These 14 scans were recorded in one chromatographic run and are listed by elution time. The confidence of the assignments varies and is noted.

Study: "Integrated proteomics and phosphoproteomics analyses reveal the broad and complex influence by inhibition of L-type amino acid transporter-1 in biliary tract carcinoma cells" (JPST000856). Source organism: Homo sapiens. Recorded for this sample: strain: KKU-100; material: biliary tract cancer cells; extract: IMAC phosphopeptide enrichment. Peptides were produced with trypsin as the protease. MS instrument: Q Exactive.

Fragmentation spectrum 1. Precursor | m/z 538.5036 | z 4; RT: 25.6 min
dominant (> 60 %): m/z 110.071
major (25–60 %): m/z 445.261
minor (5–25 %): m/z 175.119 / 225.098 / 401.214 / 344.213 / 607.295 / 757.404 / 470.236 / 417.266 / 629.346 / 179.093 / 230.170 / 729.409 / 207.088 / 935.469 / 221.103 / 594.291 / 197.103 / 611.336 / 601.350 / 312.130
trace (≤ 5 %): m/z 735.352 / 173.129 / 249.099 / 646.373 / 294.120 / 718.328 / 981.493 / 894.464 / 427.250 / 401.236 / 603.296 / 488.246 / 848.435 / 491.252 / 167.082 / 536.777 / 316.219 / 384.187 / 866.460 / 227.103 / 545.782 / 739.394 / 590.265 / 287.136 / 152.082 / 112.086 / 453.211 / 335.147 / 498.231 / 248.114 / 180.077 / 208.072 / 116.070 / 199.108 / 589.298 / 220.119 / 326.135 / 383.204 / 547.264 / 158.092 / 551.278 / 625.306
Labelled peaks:
imm. H: 110.071
imm. R-NH3: 112.086
y1-NH3: 158.092
y1: 175.119
int. HS-CO: 197.103
int. TP: 199.108
int. HS-H2O: 207.088
int. HS: 225.098
int. PE: 227.103
intact tag: 230.170
y2-NH3: 287.136
int. SHS-H2O: 294.120
int. SHS: 312.130
a1: 316.219
b1: 344.213
y3-H2O: 383.204
y3-NH3: 384.187
y3: 401.214
a2: 417.266
b2-H2O: 427.250
b2: 445.261
y4-H3PO4: 470.236
b7^2: 491.252
b9-H2O^2: 594.291
a4: 601.350
b9^2: 603.296
y5-H3PO4: 607.295
b4-H2O: 611.336
b4: 629.346
a5: 729.409
y6-H3PO4: 735.352
b5-H2O: 739.394
b5: 757.404
y7-H3PO4: 848.435
b6: 894.464
y8-H3PO4: 935.469
b7: 981.493
Proposed sequence: (tmt)-NTPSQHSHSIQHS(ph)PER
Confidence: 90%
Not ruled out: (tmt)-NTPSQHSHS(ph)IQHSPER 10%
Bonds covered: 9 of 15
Precursor neutral mass: 2149.985 Da
Residues whose order the peaks leave open: P3-S4, H8-S9, I10-S13, P14-E15

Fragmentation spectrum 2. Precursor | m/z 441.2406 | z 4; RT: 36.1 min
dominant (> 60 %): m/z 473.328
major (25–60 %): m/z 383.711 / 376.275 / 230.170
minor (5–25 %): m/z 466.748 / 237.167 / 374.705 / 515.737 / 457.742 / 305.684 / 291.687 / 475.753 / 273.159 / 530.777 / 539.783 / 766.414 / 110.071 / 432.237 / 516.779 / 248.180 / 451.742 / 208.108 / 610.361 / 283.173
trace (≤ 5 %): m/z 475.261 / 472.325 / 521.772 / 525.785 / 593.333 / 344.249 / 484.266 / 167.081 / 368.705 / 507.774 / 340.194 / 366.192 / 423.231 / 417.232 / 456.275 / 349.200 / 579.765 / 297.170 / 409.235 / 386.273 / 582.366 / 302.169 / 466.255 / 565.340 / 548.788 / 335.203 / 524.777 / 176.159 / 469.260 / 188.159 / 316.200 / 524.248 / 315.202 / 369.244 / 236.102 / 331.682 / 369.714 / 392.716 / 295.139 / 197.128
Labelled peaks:
imm. H: 110.071
intact tag: 230.170
y2^2: 237.167
b3-NH3^2: 297.170
b3^2: 305.684
b4-H2O^2: 340.194
b4^2: 349.200
y1: 376.275
b5-H3PO4^2: 383.711
b1: 386.273
b6-H3PO4^2: 432.237
b2-NH3: 456.275
y2: 473.328
b7-H3PO4^2: 475.753
b7-H2O^2: 515.737
b8-H3PO4^2: 539.783
b8-H2O^2: 579.765
a3: 582.366
b3-NH3: 593.333
b3: 610.361
b5-H3PO4: 766.414
Proposed sequence: (tmt)-RSHSS(ph)PSQIPK(tmt)
Confidence: 80%
Not ruled out: (tmt)-RSHS(ph)SPSQIPK(tmt) 20%
Precursor neutral mass: 1760.933 Da

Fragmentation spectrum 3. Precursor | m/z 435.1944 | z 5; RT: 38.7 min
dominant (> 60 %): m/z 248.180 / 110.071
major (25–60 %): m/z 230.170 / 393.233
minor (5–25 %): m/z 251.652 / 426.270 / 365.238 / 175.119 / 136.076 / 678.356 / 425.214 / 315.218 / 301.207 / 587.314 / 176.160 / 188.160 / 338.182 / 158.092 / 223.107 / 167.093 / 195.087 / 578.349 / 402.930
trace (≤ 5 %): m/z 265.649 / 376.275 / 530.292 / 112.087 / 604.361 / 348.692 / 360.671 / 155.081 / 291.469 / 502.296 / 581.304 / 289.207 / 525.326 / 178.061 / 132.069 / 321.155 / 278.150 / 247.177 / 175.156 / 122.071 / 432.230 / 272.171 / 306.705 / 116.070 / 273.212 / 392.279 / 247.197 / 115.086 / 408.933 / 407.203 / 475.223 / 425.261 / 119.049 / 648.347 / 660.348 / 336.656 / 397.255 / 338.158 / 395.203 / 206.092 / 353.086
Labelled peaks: none
Proposed sequence: none found
Precursor neutral mass: 2170.936 Da

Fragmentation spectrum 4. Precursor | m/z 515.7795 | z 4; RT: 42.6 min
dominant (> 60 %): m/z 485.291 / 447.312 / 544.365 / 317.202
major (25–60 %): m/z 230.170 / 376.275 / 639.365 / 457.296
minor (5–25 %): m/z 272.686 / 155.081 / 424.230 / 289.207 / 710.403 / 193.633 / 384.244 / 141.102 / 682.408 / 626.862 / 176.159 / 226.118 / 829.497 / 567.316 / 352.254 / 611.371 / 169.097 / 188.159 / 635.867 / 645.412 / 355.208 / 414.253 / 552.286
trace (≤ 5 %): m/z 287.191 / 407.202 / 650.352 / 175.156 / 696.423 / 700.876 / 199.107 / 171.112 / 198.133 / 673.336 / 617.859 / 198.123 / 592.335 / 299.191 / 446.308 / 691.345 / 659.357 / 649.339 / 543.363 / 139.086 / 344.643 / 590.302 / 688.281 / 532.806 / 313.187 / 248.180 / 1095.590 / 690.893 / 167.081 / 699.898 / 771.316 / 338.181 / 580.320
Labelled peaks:
int. PA-CO: 141.102
int. PG: 155.081
int. PA: 169.097
int. PT-CO: 171.112
int. PT: 199.107
int. APG: 226.118
intact tag: 230.170
y3^2: 272.686
a1: 289.207
b1: 317.202
int. PTR: 355.208
y1: 376.275
b2: 414.253
y2: 447.312
a3: 457.296
b3: 485.291
b9^2: 532.806
y3: 544.365
b10-H3PO4^2: 567.316
int. PGAPTR: 580.320
a5: 611.371
y10-H3PO4^2: 626.862
b5: 639.365
y4: 645.412
b12-H3PO4^2: 659.357
a6: 682.408
y12-H3PO4^2: 690.893
b6: 710.403
y6: 829.497
Proposed sequence: (tmt)-SPAPGAPTRS(ph)PSTPAK(tmt)
Confidence: 95%
Not ruled out: (tmt)-SPAPGAPT(ph)RSPSTPAK(tmt) 5%
Bonds covered: 11 of 15
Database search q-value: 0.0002
Precursor neutral mass: 2059.089 Da
Residues whose order the peaks leave open: P4-G5, P7-R9, P11-S12

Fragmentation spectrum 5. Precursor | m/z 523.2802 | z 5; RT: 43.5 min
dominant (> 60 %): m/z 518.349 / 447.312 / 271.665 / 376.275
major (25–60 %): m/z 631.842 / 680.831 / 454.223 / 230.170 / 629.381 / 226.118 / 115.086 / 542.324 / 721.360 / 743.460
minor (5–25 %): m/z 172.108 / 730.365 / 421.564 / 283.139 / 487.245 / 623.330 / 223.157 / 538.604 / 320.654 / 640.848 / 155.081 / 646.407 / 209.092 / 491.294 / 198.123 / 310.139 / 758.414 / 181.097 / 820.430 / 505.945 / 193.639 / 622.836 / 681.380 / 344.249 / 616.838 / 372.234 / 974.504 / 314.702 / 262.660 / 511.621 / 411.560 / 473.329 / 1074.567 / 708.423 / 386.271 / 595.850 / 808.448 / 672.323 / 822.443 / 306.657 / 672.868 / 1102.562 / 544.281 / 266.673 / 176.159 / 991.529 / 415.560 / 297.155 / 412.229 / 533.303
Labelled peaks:
int. PG: 155.081
b1^2: 193.639
int. QP-CO: 198.123
int. QP: 226.118
intact tag: 230.170
b3-H3PO4^2: 271.665
int. PGQ: 283.139
int. PQA: 297.155
int. PPD: 310.139
b3^2: 320.654
y5^2: 372.234
y1: 376.275
b1: 386.271
int. PSAR: 412.229
y2: 447.312
b10^3: 454.223
b11^3: 487.245
y3: 518.349
b13^3: 538.604
b3-H3PO4: 542.324
y4-NH3: 629.381
b10-H3PO4^2: 631.842
y4: 646.407
b10-NH3^2: 672.323
b10^2: 680.831
b11-H3PO4^2: 681.380
b11-H2O^2: 721.360
b11^2: 730.365
y5: 743.460
b13-H3PO4^2: 758.414
b14-H3PO4^2: 822.443
Proposed sequence: (tmt)-RSS(ph)PSARPPDVPGQQPQAAK(tmt)
Confidence: 85%
Not ruled out: (tmt)-RS(ph)SPSARPPDVPGQQPQAAK(tmt) 10%
Bonds covered: 10 of 19
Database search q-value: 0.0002
Precursor neutral mass: 2611.365 Da
Residues whose order the peaks leave open: S2-S3, P4-D10, P12-G13

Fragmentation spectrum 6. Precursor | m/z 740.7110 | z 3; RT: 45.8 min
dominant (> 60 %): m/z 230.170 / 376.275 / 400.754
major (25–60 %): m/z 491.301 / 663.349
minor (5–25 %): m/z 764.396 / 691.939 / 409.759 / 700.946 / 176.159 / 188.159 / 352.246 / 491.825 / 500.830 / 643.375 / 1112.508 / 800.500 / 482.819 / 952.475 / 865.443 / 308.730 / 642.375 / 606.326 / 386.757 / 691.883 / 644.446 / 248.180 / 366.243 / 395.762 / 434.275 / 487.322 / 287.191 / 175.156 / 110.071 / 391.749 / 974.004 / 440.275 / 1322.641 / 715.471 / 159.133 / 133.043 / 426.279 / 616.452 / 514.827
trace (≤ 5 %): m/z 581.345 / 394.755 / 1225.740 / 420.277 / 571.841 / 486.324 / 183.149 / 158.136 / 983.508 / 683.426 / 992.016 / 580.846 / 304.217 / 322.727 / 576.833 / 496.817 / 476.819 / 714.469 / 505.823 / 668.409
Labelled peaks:
imm. C(cam): 133.043
intact tag: 230.170
b1: 287.191
b2^2: 322.727
b3^2: 366.243
y1: 376.275
b4-H3PO4^2: 400.754
y2: 491.301
b6-H3PO4^2: 505.823
y3: 606.326
a2: 616.452
b2: 644.446
y4: 663.349
y5: 764.396
b4-H3PO4: 800.500
y6: 865.443
y7: 952.475
y8: 1112.508
y10: 1322.641
Proposed sequence: (tmt)-GK(tmt)SS(ph)PIC(cam)STTGDDK(tmt)
Confidence: 98%
Not ruled out: none found
Bonds covered: 12 of 13
Precursor neutral mass: 2219.111 Da
Residues whose order the peaks leave open: P5-I6

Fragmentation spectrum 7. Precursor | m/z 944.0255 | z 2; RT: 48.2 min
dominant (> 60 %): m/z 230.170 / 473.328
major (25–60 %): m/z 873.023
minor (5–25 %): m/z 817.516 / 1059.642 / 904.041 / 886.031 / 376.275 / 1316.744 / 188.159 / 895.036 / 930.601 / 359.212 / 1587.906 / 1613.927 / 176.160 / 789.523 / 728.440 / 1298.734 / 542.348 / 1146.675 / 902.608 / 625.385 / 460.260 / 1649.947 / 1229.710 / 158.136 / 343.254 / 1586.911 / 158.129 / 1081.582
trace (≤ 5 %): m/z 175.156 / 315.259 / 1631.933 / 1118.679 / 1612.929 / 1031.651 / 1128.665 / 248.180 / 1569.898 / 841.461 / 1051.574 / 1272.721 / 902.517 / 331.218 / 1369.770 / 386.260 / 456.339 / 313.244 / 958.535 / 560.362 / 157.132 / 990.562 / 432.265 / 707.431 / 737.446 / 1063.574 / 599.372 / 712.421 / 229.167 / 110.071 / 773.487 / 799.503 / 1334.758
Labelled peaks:
intact tag: 230.170
a1: 331.218
b1: 359.212
y1: 376.275
a2: 432.265
b2: 460.260
y2: 473.328
y3-H3PO4: 542.348
a3: 789.523
b3-H2O: 799.503
b3: 817.516
precursor-H3PO4^2: 895.036
a4: 902.608
b4: 930.601
a5: 1031.651
b5: 1059.642
a6: 1118.679
b6-H2O: 1128.665
b6: 1146.675
b7-H2O: 1229.710
b8-H3PO4: 1316.744
Proposed sequence: (tmt)-ETK(tmt)LESTS(ph)PK(tmt)
Confidence: 75%
Not ruled out: (tmt)-ETK(tmt)LEST(ph)SPK(tmt) 20%
Precursor neutral mass: 1886.036 Da

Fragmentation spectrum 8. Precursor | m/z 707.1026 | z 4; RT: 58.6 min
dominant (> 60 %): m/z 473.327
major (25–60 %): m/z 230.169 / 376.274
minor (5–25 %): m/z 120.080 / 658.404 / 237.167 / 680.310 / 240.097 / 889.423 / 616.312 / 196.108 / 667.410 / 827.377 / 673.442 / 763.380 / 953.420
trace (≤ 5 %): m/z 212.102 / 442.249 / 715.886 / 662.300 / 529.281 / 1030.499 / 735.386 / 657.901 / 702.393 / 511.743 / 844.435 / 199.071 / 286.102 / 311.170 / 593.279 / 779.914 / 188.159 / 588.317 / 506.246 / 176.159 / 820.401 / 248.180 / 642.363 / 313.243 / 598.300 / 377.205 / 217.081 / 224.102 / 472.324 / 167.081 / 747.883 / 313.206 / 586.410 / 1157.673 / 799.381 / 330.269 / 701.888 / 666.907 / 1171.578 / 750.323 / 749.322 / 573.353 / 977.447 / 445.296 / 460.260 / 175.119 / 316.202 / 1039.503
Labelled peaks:
imm. F: 120.080
int. ES-H2O: 199.071
int. ES: 217.081
intact tag: 230.169
y2^2: 237.167
y1: 376.274
b1: 377.205
b2-CH4SO: 442.249
int. SK(tmt): 445.296
y2: 473.327
b2: 506.246
b3-CH4SO: 529.281
int. SK(tmt)Q: 573.353
y3: 586.410
b3: 593.279
b4-CH4SO: 616.312
b4-H2O: 662.300
y4: 673.442
b4: 680.310
int. SK(tmt)QE: 702.393
b10-H3PO4^2: 747.883
b5-CH4SO: 763.380
a5: 799.381
b6-CH4SO: 820.401
b5: 827.377
b7-H3PO4: 953.420
Proposed sequence: (tmt)-M(ox)ESSFGS(ph)PSK(tmt)QESSESLPK(tmt)
Confidence: 90%
Not ruled out: (tmt)-M(ox)ESSFGSPS(ph)K(tmt)QESSESLPK(tmt) 5%
Bonds covered: 9 of 18
Precursor neutral mass: 2824.381 Da
Residues whose order the peaks leave open: G6-E15

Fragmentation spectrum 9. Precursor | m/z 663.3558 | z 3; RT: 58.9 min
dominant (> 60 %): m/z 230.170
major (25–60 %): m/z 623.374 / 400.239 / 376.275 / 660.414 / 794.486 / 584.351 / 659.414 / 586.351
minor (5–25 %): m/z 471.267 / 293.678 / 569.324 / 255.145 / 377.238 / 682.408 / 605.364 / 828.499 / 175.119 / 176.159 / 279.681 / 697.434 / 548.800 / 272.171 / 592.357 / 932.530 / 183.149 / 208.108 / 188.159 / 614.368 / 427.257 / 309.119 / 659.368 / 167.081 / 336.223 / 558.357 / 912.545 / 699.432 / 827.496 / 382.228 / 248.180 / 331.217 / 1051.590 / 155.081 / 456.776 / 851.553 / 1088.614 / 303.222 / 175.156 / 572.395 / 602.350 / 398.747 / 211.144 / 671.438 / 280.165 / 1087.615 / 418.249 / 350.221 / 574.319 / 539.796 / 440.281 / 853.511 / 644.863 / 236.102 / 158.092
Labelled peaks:
y1-NH3: 158.092
y1: 175.119
intact tag: 230.170
y2-NH3: 255.145
y2: 272.171
b3^2: 293.678
b4^2: 350.221
b5^2: 398.747
b6-H2O^2: 418.249
b6^2: 427.257
b2-NH3: 440.281
y4: 471.267
b9-H3PO4^2: 548.800
a3: 558.357
b3-NH3: 569.324
y5: 584.351
b3: 586.351
a4: 671.438
b4-NH3: 682.408
y6: 697.434
b4: 699.432
y7: 794.486
b6: 853.511
Proposed sequence: (tmt)-RAELPGSSS(ph)PLLAQPR
Confidence: 75%
Not ruled out: (tmt)-RAELPGSS(ph)SPLLAQPR 15%; (tmt)-RAELPGS(ph)SSPLLAQPR 10%
Precursor neutral mass: 1987.046 Da

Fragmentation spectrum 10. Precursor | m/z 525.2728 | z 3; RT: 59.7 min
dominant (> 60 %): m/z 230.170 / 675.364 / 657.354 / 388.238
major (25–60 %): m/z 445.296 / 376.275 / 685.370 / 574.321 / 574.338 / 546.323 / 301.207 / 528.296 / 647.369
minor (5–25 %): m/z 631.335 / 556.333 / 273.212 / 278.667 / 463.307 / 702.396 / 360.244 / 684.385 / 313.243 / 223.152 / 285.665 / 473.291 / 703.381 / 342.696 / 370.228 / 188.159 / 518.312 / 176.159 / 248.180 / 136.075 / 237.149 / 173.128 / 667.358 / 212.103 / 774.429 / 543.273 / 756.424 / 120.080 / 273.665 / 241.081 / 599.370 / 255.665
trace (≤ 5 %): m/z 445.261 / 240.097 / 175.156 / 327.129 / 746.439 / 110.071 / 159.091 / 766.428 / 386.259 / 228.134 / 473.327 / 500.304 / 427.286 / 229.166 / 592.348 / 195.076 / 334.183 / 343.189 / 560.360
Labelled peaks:
imm. W: 159.091
y2-H3PO4^2: 223.152
int. VQ: 228.134
intact tag: 230.170
a1: 273.212
b1: 301.207
a2: 360.244
b2-H2O: 370.228
y1: 376.275
b2: 388.238
y2-H3PO4: 445.296
y2: 543.273
a3: 546.323
b3: 574.321
y3-H3PO4: 574.338
a4: 647.369
b4-H2O: 657.354
b4: 675.364
y4-H3PO4: 702.396
a5: 746.439
b5-H2O: 756.424
b5: 774.429
Proposed sequence: (tmt)-ASWTVQES(ph)K(tmt)
Confidence: 99%
Not ruled out: none found
Bonds covered: 7 of 8
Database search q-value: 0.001
Precursor neutral mass: 1572.797 Da
Residues whose order the peaks leave open: Q6-E7

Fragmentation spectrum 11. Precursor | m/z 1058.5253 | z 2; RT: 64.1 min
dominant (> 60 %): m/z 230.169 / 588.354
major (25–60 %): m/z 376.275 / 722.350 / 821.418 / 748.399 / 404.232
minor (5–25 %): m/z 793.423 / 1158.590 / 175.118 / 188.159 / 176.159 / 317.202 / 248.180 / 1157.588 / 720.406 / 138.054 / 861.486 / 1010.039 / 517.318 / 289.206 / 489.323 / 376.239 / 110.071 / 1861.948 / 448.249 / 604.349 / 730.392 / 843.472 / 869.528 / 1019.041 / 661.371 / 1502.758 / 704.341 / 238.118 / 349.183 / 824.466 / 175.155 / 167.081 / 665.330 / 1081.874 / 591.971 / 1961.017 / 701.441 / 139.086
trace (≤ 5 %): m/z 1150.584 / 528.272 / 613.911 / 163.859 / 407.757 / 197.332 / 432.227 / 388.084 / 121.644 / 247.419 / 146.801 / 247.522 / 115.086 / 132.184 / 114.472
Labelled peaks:
y1: 175.118
intact tag: 230.169
a1: 289.206
b1: 317.202
y3: 349.183
a2: 376.239
b2: 404.232
y4: 448.249
a3: 489.323
b3: 517.318
b4: 604.349
b5: 661.371
a6: 720.406
b6-H2O: 730.392
b6: 748.399
b7-H2O: 843.472
b7: 861.486
y12-H3PO4: 1157.588
y12-H3PO4 13C: 1158.590
Proposed sequence: (tmt)-SSISGSLPSS(ph)GSLQAVSSR
Confidence: 35%
Not ruled out: (tmt)-SSISGSLPS(ph)SGSLQAVSSR 35%; (tmt)-SSISGSLPSSGS(ph)LQAVSSR 30%
Precursor neutral mass: 2115.036 Da

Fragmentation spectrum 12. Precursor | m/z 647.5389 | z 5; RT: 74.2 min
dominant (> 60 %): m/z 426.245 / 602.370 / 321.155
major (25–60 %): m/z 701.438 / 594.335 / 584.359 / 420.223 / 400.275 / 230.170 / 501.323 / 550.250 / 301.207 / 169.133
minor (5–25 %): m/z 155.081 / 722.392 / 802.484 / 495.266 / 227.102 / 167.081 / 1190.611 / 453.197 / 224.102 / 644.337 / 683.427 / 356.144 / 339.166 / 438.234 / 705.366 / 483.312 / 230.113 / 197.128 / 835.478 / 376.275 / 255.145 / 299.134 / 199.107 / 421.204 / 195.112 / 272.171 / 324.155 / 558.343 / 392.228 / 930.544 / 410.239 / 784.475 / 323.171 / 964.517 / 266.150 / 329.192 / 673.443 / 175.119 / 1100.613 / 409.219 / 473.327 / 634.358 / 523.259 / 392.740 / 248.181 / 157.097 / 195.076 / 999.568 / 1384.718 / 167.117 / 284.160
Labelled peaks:
int. PG: 155.081
int. PP-CO: 167.117
int. PV-CO: 169.133
y1: 175.119
int. PP: 195.112
int. PV: 197.128
int. TP: 199.107
int. PE: 227.102
int. TQ: 230.113
intact tag: 230.170
y2-NH3: 255.145
int. PSV-H2O: 266.150
y2: 272.171
int. PSV: 284.160
b1: 301.207
int. PPE: 324.155
y3: 329.192
int. PGPS: 339.166
int. PEE: 356.144
b2: 400.275
y4-NH3: 409.219
int. PPPE: 421.204
y4: 426.245
int. PGPSV: 438.234
int. PPEE: 453.197
a3: 473.327
b3-H2O: 483.312
y5-H3PO4: 495.266
b3: 501.323
int. PPPEE: 550.250
b4-H2O: 584.359
y6-H3PO4: 594.335
b4: 602.370
y12-H3PO4^2: 644.337
a5: 673.443
b5-H2O: 683.427
b5: 701.438
y7-H3PO4: 722.392
b6-H2O: 784.475
b6: 802.484
y8-H3PO4: 835.478
b7: 930.544
y9-H3PO4: 964.517
b8-H2O: 999.568
b9-H2O: 1100.613
y11-H3PO4: 1190.611
y13-H3PO4: 1384.718
Proposed sequence: (tmt)-AVTTVTQSTPVPGPSVPPPEELQVS(ph)PGPR
Confidence: 99%
Not ruled out: none found
Bonds covered: 11 of 28
Precursor neutral mass: 3232.658 Da
Residues whose order the peaks leave open: S8-S25

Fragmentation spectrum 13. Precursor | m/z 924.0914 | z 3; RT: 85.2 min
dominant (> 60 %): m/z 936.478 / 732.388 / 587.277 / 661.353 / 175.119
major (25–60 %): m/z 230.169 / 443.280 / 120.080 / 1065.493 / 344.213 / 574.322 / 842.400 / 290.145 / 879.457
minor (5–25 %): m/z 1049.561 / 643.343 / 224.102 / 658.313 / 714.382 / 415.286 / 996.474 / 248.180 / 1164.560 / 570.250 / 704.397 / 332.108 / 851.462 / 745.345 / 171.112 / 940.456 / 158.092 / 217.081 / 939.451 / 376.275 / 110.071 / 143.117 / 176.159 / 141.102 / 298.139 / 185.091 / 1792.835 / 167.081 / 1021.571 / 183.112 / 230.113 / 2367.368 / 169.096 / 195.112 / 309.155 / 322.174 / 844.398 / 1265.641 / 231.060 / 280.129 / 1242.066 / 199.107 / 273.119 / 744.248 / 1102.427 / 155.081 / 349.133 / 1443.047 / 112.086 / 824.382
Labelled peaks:
imm. R-NH3: 112.086
imm. F: 120.080
int. AP-CO: 141.102
int. GL-CO: 143.117
int. GP: 155.081
y1-NH3: 158.092
int. PS-H2O: 167.081
int. AP: 169.096
int. GL: 171.112
y1: 175.119
int. PS: 185.091
int. PP: 195.112
int. TD: 217.081
intact tag: 230.169
int. DD: 231.060
y2-NH3: 273.119
int. PAE-H2O: 280.129
y2: 290.145
int. PAE: 298.139
int. TDD: 332.108
b1: 344.213
a2: 415.286
b2: 443.280
y5-NH3: 570.250
b3: 574.322
y5: 587.277
b4-H2O: 643.343
y6: 658.313
b4: 661.353
a5: 704.397
b5-H2O: 714.382
b5: 732.388
y7: 745.345
y8-H2O: 824.382
y8: 842.400
a6: 851.462
b6: 879.457
b7: 936.478
y9: 939.451
y9 13C: 940.456
y10: 996.474
a8: 1021.571
b8: 1049.561
y11-H3PO4: 1065.493
y12-H3PO4: 1164.560
b10: 1265.641
Proposed sequence: (tmt)-NVMSAFGLTDDQVS(ph)GPPSAPAEDR
Confidence: 99%
Not ruled out: none found
Bonds covered: 17 of 23
Precursor neutral mass: 2769.252 Da
Residues whose order the peaks leave open: T9-D10, D11-S14, P20-E22

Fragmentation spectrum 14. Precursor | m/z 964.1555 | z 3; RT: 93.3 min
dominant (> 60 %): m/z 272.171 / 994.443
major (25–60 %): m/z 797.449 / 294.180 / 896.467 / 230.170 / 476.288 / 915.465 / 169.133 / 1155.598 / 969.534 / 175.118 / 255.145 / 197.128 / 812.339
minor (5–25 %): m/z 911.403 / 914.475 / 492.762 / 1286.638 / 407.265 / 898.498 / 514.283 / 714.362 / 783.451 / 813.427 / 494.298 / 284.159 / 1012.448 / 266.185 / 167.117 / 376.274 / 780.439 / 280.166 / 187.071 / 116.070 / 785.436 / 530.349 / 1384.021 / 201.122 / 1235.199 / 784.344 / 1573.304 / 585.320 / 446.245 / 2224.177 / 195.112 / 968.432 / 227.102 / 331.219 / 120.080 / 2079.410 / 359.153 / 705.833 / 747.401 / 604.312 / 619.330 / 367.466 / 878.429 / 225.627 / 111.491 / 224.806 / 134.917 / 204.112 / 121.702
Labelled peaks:
int. PP-CO: 167.117
int. PV-CO: 169.133
y1: 175.118
int. GE: 187.071
int. PP: 195.112
int. PV: 197.128
int. VT: 201.122
int. EP: 227.102
intact tag: 230.170
y2-NH3: 255.145
y2: 272.171
int. PVS: 284.159
int. PPV: 294.180
b1: 331.219
int. GEAT: 359.153
int. PPVL: 407.265
int. PPVLS: 494.298
b3-H3PO4: 514.283
b4-H3PO4: 585.320
b5-H3PO4: 714.362
a5: 784.344
y7: 797.449
b5: 812.339
b6-H3PO4: 813.427
y8: 898.498
b6: 911.403
b7-H3PO4: 914.475
y9: 969.534
b7-H2O: 994.443
b7: 1012.448
y11: 1155.598
y12: 1286.638
Proposed sequence: (tmt)-TNS(ph)AEVTPPVLSVMGEATPVSIEPR
Confidence: 98%
Not ruled out: none found
Bonds covered: 11 of 24
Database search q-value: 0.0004
Precursor neutral mass: 2889.445 Da
Residues whose order the peaks leave open: N2-E5, P8-V13, G15-E16, P19-E23